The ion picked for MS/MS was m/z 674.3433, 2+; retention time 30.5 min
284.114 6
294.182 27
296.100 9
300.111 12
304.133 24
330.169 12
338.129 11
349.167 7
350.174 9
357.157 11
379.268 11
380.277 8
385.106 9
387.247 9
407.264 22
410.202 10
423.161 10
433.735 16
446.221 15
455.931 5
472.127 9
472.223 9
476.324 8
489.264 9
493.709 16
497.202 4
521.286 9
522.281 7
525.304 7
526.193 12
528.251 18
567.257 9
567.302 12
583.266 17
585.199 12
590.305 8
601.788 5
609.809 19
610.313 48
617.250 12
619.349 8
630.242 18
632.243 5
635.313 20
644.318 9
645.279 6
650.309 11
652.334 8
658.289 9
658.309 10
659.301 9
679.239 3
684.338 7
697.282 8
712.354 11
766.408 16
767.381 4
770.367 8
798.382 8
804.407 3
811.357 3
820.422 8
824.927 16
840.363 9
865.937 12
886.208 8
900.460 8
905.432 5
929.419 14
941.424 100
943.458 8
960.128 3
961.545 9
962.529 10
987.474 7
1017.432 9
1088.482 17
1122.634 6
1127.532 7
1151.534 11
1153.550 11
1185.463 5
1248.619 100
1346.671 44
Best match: VPPLPDAPDPSDK
Match probability: 99%
Calculated monoisotopic mass: 1346.6718 Da; Explained intensity: 26%; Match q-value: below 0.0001; Protein match: Pseudouridine synthase (CCNA_02059, A0A0H3C9P6); Position in protein: 66-78; Protein's organism: Caulobacter vibrioides; Neutral mass: 1346.672 Da; Order not fixed by the main ion series: P5-D6, P8-D9, S11-K13
Peak assignments: [(349.167, "y3+ +SDK"), (446.221, "y4+ +P"), (658.309, "y6+ +PD"), (941.424, "y9+ +PDA"), (1248.619, "y12+ +PPL"), (294.182, "b3+ +VPP"), (407.264, "b4+ +L"), (619.349, "b6+ +PD")]

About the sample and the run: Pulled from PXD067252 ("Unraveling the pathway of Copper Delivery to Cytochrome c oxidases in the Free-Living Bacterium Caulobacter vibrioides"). Species of origin: Caulobacter vibrioides NA1000. Protease: trypsin. Mass spectrometer used: timsTOF Pro.